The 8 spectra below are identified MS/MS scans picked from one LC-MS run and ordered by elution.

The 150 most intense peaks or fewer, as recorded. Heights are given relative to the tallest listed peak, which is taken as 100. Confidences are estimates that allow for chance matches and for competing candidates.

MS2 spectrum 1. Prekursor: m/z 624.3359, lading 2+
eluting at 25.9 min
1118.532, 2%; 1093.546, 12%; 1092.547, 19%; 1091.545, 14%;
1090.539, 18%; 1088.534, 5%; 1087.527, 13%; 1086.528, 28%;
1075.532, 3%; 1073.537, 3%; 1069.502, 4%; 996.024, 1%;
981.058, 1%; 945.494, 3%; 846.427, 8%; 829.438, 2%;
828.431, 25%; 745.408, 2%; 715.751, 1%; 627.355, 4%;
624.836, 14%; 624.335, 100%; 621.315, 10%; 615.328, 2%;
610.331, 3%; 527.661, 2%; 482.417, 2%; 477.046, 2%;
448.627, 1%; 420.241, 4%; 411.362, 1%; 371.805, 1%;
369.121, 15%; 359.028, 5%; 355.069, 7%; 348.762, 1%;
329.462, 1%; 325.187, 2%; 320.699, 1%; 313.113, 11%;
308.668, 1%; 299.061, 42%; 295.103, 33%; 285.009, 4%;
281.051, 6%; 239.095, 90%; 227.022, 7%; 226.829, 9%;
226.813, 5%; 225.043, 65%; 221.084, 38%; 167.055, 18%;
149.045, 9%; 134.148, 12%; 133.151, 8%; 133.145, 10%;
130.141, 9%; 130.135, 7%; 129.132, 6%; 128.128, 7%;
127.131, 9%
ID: [TMTpro]-DGGSPQVQR (0.90)
Molecular formula: C45[13C]7H87N15[15N]2O18
Order not fixed by the main ion series: G2-S4, P5-Q6, Q8-R9
Marked peaks: y5 = 627.355, y8 = 828.431, b1 = 420.241, b4 = 621.315, b6 = 846.427, b7 = 945.494, y5-NH3 = 610.331, prec-H2O++ = 615.328, prec++ = 624.335, tag reporter = 127.131, tag reporter = 128.128, tag reporter = 129.132, tag reporter = 130.135, tag reporter = 130.141, tag reporter = 133.145, tag reporter = 133.151, tag reporter = 134.148, prec++ 13C = 624.836, y8 13C = 829.438

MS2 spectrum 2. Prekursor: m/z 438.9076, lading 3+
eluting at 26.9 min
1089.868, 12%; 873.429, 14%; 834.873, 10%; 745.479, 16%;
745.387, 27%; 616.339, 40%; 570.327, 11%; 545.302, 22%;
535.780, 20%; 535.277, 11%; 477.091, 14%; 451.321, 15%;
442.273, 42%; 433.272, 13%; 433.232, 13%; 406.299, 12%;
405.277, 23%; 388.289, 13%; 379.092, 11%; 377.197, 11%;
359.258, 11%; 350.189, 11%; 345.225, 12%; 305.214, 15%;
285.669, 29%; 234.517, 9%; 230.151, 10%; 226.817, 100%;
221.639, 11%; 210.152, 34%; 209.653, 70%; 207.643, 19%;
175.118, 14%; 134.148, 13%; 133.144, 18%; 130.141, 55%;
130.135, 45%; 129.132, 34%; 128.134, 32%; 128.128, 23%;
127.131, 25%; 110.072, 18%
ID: [TMTpro]-HQEAAEGLR (0.99)
Molecular formula: C49[13C]7H92N16[15N]2O18
Order not fixed by the main ion series: A5-E6, G7-L8
Marked peaks: y1 = 175.118, y3 = 345.225, y5 = 545.302, y6 = 616.339, y7 = 745.387, y8 = 873.429, b1 = 442.273, b1++ = 221.639, b2 = 570.327, b2++ = 285.669, b3++ = 350.189, b4-NH3++ = 377.197, prec-NH3+++ = 433.232, immonium H = 110.072, tag ion = 305.214, tag reporter = 127.131, tag reporter = 128.128, tag reporter = 128.134, tag reporter = 129.132, tag reporter = 130.135, tag reporter = 130.141, tag reporter = 133.144, tag reporter = 134.148

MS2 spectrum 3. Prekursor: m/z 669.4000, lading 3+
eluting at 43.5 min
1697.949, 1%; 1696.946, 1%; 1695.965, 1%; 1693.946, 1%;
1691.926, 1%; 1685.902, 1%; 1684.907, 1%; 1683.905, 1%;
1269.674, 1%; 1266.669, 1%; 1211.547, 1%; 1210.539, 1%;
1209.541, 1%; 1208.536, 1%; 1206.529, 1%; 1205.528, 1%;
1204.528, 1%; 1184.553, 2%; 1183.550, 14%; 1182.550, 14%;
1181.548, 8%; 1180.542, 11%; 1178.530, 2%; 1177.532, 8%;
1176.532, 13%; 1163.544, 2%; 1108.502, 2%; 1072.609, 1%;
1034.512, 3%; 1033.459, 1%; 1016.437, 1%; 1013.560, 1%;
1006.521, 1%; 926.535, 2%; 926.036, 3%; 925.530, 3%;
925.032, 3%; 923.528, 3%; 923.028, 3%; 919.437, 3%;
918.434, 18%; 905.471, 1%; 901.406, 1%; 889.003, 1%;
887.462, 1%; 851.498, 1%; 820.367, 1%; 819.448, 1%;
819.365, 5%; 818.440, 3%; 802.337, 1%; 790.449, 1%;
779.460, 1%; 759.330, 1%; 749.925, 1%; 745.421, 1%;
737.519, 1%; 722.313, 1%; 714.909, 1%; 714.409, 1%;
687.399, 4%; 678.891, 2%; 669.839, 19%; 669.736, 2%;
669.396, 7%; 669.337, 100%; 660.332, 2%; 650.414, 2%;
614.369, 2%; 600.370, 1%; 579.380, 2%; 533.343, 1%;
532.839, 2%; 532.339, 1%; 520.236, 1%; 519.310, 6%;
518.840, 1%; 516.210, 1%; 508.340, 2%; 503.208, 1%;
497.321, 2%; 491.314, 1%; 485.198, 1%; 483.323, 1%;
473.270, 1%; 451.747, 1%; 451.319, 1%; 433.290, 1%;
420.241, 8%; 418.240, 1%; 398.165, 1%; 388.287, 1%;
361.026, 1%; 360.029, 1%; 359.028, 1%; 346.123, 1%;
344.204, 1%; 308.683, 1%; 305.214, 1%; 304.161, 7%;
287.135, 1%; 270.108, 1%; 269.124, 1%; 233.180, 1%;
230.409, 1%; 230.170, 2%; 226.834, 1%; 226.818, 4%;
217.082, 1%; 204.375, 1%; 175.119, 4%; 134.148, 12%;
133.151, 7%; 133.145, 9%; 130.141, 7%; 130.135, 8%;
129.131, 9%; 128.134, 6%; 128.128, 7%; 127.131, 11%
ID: [TMTpro]-K[TMTpro]QQAYEAAGK[TMTpro] (0.90)
Molecular formula: C71[13C]21H151N17[15N]6O25
Order not fixed by the main ion series: none
Marked peaks: y1 = 451.319, y2 = 508.340, y3 = 579.380, y4 = 650.414, y5 = 779.460, y7 = 1013.560, y9 = 1269.674, b1 = 737.519, b2++ = 433.290, b3++ = 497.321, b4++ = 532.839, b5++ = 614.369, b6++ = 678.891, b7++ = 714.409, b8++ = 749.925, y2-NH3 = 491.314, prec+++ = 669.396, tag ion = 305.214, tag reporter = 127.131, tag reporter = 128.128, tag reporter = 128.134, tag reporter = 129.131, tag reporter = 130.135, tag reporter = 130.141, tag reporter = 133.145, tag reporter = 133.151, tag reporter = 134.148, b4++ 13C = 533.343, prec+++ 13C = 669.736, b7++ 13C = 714.909
Probable second peptide in the scan: [TMTpro]-DVPAMSEER (2+, m/z 669.34): y1 = 175.119, y2 = 304.161, b2 = 519.310, y4 = 520.236, b4 = 687.399, y6 = 722.313, b5 = 818.440, y7 = 819.365, b6 = 905.471, y8 = 918.434, b7 = 1034.512

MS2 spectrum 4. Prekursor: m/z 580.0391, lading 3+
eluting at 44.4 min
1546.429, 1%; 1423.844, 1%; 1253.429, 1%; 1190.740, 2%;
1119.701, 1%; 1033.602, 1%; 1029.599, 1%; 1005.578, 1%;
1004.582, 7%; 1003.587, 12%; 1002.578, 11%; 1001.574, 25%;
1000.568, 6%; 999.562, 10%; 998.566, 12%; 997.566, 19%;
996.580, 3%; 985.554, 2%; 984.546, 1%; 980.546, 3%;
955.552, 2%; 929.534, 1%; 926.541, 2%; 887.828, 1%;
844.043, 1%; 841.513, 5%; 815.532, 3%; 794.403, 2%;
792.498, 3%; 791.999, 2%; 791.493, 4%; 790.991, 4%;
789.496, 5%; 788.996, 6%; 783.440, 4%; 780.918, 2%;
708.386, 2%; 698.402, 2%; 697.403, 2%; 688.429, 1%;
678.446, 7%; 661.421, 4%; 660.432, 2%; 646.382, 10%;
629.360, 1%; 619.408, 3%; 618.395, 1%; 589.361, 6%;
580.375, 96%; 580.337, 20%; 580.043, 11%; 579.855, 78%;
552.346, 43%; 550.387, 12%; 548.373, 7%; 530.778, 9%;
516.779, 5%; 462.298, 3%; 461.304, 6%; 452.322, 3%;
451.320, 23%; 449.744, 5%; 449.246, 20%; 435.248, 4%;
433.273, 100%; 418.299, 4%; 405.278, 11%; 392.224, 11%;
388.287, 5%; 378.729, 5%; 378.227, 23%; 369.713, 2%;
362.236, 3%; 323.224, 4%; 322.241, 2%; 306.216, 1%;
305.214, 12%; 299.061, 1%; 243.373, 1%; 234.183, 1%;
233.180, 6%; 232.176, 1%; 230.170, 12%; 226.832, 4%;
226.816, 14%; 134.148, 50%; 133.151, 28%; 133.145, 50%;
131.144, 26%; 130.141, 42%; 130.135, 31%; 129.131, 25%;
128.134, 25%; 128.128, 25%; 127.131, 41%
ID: [TMTpro]-GK[TMTpro]EPVAPK[TMTpro] (0.90)
Molecular formula: C61[13C]21H139N13[15N]6O20
Order not fixed by the main ion series: K2-E3, P4-V5
Marked peaks: y1 = 451.320, y2 = 548.373, y3 = 619.408, y5 = 815.532, b1 = 362.236, b3++ = 462.298, b5 = 1119.701, b6 = 1190.740, prec+++ = 580.043, tag ion = 305.214, tag reporter = 127.131, tag reporter = 128.128, tag reporter = 128.134, tag reporter = 129.131, tag reporter = 130.135, tag reporter = 130.141, tag reporter = 131.144, tag reporter = 133.145, tag reporter = 133.151, tag reporter = 134.148, tag ion 13C = 306.216, y1 13C = 452.322

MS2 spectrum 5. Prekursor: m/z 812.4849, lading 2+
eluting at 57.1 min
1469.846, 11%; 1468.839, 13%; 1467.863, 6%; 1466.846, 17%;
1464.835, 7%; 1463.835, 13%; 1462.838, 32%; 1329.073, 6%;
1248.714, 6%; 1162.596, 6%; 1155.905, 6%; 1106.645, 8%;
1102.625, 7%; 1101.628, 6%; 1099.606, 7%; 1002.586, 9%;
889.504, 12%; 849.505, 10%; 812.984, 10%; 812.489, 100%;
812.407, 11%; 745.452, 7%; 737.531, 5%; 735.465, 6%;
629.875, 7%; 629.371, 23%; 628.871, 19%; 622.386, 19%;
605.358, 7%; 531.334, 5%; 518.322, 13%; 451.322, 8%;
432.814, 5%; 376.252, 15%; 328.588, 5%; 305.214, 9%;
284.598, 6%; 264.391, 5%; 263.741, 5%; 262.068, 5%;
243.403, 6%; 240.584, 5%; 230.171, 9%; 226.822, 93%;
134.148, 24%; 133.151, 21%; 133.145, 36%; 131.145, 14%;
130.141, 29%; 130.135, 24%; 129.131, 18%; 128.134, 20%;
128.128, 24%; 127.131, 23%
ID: [TMTpro]-AAASGLNLGGGK[TMTpro] (0.99)
Molecular formula: C58[13C]14H124N16[15N]4O21
Order not fixed by the main ion series: G5-L6
Marked peaks: y1 = 451.322, y4 = 622.386, y5 = 735.465, y6 = 849.505, y9 = 1106.645, y11 = 1248.714, b1 = 376.252, b3 = 518.322, b4 = 605.358, b7 = 889.504, b8 = 1002.586, b10-NH3 = 1099.606, prec++ = 812.489, tag ion = 305.214, tag reporter = 127.131, tag reporter = 128.128, tag reporter = 128.134, tag reporter = 129.131, tag reporter = 130.135, tag reporter = 130.141, tag reporter = 131.145, tag reporter = 133.145, tag reporter = 133.151, tag reporter = 134.148, prec++ 13C = 812.984

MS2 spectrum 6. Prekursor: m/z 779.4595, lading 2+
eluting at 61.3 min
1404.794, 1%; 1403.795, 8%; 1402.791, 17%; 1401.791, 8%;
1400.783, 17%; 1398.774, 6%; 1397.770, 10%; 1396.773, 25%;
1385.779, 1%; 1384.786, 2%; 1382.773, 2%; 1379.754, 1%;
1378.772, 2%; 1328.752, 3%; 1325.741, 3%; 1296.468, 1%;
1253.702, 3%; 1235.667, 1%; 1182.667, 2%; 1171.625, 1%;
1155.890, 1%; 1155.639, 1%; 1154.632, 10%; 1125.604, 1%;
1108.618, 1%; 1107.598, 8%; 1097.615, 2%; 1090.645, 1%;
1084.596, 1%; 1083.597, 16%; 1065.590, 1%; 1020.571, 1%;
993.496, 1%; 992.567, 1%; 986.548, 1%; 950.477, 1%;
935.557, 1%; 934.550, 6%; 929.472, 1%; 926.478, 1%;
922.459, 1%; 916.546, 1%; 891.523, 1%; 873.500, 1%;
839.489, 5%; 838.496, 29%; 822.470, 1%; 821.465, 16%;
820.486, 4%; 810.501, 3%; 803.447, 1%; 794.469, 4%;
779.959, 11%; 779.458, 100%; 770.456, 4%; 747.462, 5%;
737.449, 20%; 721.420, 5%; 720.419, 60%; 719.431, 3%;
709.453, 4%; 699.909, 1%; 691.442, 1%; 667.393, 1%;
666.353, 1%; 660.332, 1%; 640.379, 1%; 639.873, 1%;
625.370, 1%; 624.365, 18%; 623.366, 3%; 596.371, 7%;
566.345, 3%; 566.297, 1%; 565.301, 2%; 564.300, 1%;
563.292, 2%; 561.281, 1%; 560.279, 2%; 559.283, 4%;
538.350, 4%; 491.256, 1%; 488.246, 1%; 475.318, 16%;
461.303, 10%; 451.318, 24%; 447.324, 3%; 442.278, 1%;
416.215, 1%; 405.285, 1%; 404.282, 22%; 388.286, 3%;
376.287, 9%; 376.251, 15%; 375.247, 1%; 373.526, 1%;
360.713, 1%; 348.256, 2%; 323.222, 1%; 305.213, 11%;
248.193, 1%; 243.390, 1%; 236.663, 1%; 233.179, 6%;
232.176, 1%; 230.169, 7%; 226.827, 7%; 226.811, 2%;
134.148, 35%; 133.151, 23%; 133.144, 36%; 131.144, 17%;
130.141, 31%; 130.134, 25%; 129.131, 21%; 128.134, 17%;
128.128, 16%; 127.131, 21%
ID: [TMTpro]-VGYLTPGDK[TMTpro] (0.99)
Molecular formula: C59[13C]14H118N12[15N]4O20
Order not fixed by the main ion series: none
Marked peaks: y1 = 451.318, y2 = 566.345, y3 = 623.366, y4 = 720.419, y4++ = 360.713, y5 = 821.465, y6 = 934.550, y7 = 1097.615, y8 = 1154.632, b1 = 404.282, b2 = 461.303, b3 = 624.365, b4 = 737.449, b5 = 838.496, b7 = 992.567, b8 = 1107.598, y6-H2O = 916.546, b5-H2O = 820.486, a1 = 376.287, a3 = 596.371, a4 = 709.453, a5 = 810.501, prec-H2O++ = 770.456, prec++ = 779.458, tag ion = 305.213, tag reporter = 127.131, tag reporter = 128.128, tag reporter = 128.134, tag reporter = 129.131, tag reporter = 130.134, tag reporter = 130.141, tag reporter = 131.144, tag reporter = 133.144, tag reporter = 133.151, tag reporter = 134.148, b1 13C = 405.285, b3 13C = 625.370, y4 13C = 721.420, prec++ 13C = 779.959, y5 13C = 822.470, y6 13C = 935.557, y8 13C = 1155.639

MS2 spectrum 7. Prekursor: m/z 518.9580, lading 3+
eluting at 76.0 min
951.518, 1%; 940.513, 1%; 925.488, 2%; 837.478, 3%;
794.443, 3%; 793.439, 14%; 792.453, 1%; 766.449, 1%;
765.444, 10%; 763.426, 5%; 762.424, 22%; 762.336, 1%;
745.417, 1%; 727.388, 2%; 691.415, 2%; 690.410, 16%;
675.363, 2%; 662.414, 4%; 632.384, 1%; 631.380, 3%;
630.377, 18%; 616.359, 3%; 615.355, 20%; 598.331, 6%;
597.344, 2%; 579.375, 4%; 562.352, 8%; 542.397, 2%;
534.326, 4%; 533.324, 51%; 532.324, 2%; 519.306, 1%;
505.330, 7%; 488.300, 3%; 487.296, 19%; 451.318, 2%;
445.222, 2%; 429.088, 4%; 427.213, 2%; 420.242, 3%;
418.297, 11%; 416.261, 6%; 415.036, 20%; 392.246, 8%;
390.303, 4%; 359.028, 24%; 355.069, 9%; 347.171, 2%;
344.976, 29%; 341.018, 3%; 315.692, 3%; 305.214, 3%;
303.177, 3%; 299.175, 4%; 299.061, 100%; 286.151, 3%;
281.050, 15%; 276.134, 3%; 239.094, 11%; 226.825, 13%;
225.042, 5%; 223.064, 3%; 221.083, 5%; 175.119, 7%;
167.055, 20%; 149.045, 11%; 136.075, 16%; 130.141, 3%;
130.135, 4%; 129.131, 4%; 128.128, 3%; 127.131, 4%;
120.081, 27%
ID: [TMTpro]-LDPYFQALQR (0.99)
Molecular formula: C66[13C]7H112N16[15N]2O19
Order not fixed by the main ion series: none
Marked peaks: y1 = 175.119, y2 = 303.177, y3 = 416.261, y4 = 487.296, y5 = 615.355, y6 = 762.424, y7 = 925.488, b1 = 418.297, b2 = 533.324, b3 = 630.377, b4 = 793.439, b5 = 940.513, y2-NH3 = 286.151, y5-NH3 = 598.331, a1 = 390.303, a2 = 505.330, a4 = 765.444, internal-FQA = 347.171, immonium F = 120.081, immonium Y = 136.075, tag ion = 305.214, tag reporter = 127.131, tag reporter = 128.128, tag reporter = 129.131, tag reporter = 130.135, tag reporter = 130.141, y4 13C = 488.300, b2 13C = 534.326, y5 13C = 616.359, b3 13C = 631.380, b3 13C2 = 632.384, y6 13C = 763.426, a4 13C = 766.449, b4 13C = 794.443

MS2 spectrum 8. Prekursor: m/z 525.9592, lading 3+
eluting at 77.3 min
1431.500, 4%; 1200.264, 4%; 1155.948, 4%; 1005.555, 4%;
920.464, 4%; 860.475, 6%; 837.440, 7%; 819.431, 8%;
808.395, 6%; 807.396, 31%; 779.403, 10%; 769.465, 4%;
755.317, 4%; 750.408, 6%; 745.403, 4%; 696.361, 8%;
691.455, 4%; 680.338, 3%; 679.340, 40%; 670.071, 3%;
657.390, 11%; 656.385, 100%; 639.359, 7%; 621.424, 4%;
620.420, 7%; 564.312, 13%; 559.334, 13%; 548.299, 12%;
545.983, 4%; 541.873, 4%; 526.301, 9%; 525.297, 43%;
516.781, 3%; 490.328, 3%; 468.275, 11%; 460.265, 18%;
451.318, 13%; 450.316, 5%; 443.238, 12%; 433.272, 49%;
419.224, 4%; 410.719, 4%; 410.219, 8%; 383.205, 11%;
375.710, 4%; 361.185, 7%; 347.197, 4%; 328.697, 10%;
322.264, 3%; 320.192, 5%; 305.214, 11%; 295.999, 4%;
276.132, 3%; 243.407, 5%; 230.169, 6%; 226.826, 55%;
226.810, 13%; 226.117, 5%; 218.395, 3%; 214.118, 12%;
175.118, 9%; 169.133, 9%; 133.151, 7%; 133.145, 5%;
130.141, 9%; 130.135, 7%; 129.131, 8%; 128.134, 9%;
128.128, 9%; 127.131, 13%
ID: [TMTpro]-QMDQLPVWVR (0.99)
Molecular formula: C65[13C]7H115N17[15N]2O18S
Order not fixed by the main ion series: W8-V9
Marked peaks: y1 = 175.118, y3 = 460.265, y4 = 559.334, y5 = 656.385, y5++ = 328.697, y6 = 769.465, b1 = 433.272, b2 = 564.312, b3 = 679.340, b4 = 807.396, y3-NH3 = 443.238, y5-NH3 = 639.359, a4 = 779.403, internal-PVW = 383.205, tag ion = 305.214, tag reporter = 127.131, tag reporter = 128.128, tag reporter = 128.134, tag reporter = 129.131, tag reporter = 130.135, tag reporter = 130.141, tag reporter = 133.145, tag reporter = 133.151, y5 13C = 657.390, b3 13C = 680.338, b4 13C = 808.395

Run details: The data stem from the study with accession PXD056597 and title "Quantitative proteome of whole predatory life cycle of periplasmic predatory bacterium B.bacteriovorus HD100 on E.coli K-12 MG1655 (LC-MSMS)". Sampled organism(s): Bdellovibrio bacteriovorus HD100. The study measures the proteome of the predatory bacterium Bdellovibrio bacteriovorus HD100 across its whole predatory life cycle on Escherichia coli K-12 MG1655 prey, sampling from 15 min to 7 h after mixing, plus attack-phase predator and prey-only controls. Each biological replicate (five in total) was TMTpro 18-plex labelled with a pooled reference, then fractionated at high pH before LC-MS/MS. The sample: strain: HD100 and K-12 MG1655; material: cell pellet; genotype: wild type; medium: Ca/HEPES buffer. Digestion of the proteins employed trypsin. Which instrument? Orbitrap Fusion Lumos.